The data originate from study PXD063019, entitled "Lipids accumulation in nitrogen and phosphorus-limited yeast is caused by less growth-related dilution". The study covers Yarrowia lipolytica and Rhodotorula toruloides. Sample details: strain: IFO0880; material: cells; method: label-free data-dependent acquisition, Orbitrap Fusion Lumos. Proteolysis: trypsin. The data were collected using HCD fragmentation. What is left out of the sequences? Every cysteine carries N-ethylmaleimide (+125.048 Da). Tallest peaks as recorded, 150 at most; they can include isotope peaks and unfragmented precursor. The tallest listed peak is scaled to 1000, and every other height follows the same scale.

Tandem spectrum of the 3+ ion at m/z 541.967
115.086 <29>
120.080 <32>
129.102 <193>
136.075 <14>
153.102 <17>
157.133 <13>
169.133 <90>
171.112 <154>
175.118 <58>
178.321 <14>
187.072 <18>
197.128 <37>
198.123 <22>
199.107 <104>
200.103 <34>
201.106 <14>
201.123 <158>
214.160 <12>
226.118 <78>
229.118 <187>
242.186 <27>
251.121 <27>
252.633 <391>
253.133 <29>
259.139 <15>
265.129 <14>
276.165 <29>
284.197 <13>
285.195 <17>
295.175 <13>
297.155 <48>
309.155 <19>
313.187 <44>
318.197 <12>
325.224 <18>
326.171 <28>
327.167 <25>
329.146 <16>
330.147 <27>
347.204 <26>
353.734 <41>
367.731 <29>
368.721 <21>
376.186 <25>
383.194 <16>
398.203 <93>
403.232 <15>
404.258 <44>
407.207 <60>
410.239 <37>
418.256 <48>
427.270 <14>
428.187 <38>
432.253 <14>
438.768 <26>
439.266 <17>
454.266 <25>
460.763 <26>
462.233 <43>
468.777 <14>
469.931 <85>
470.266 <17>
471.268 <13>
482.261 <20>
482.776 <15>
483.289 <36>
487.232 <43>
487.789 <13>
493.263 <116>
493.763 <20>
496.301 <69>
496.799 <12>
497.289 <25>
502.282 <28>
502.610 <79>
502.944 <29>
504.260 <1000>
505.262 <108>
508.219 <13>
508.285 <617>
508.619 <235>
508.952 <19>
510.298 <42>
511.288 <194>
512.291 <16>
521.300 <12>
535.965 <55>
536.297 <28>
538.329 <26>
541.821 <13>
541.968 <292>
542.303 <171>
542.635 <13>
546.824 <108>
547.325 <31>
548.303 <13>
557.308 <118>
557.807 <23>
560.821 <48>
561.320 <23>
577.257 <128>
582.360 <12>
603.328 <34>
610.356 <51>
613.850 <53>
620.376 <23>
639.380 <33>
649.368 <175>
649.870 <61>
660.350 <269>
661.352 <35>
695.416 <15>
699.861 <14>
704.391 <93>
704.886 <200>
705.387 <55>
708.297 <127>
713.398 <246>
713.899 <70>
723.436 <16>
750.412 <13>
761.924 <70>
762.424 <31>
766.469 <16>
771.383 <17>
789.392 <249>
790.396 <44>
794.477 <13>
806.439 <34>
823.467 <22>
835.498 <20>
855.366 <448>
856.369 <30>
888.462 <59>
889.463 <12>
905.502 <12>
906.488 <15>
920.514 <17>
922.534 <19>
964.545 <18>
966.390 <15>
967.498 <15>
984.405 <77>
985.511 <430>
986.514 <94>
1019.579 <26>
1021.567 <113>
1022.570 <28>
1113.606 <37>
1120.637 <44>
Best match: TPQAIKPVEGVPMTR
Probability: 0.99
Formula: C71H122N20O21S
Intensity explained: 72%
Backbone bonds with an ion: 14 of 14
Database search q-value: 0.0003
Observed mass: 1622.879 Da
Residues the ladder does not order: none
Peaks accounted for: y1 175.118, y2 276.165, y3 407.207, y4 504.260, y4++ 252.633, y5 603.328, y6 660.350, y7 789.392, y8 888.462, y9 985.511, y9++ 493.263, y10 1113.606, y10++ 557.308, y11++ 613.850, y12++ 649.368, y13++ 713.398, y14++ 761.924, y14+++ 508.285, b2 199.107, b3 327.167, b4 398.203, b5 511.288, b6 639.380, b7++ 368.721, b8 835.498, b8++ 418.256, b9 964.545, b9++ 482.776, b10 1021.567, b11 1120.637, b11++ 560.821, y2-NH3 259.139, y4-NH3 487.232, y7-H2O 771.383, y9-H2O 967.498, y10-H2O++ 548.303, y13-H2O++ 704.391, y13-NH3++ 704.886, b3-H2O 309.155, b10-H2O++ 502.282, a2 171.112, a5 483.289, precursor-H2O+++ 535.965, precursor+++ 541.968, int. PV-CO 169.133, int. EG 187.072, int. PV 197.128, int. PQ-CO 198.123, int. QA 200.103, int. PQ 226.118, int. IK 242.186, int. PQA 297.155, int. QAI 313.187, int. KPV 325.224, int. PVE 326.171, int. PMT 330.147, int. PVEG 383.194, int. PQAI 410.239, int. KPVE 454.266, int. PVEGV 482.261, y4++ isotope 253.133, y9++ isotope 493.763, y4 isotope 505.262, y14+++ isotope 508.619, y14+++ 2nd isotope 508.952, b5 isotope 512.291, precursor-H2O+++ isotope 536.297, precursor+++ isotope 542.303, precursor+++ 2nd isotope 542.635, y10++ isotope 557.807, b11++ isotope 561.320, y12++ isotope 649.870, y6 isotope 661.352, y13-NH3++ isotope 705.387, y13++ isotope 713.899, y14++ isotope 762.424, y7 isotope 790.396, y8 isotope 889.463, y9 isotope 986.514, b10 isotope 1022.570
Probably co-isolated: VEFMDDATR, charge 2, m/z 542.24; its peaks: b2 229.118, y3 347.204, b3 376.186, y4 462.233, y5 577.257, y6 708.297, y7 855.366, y8 984.405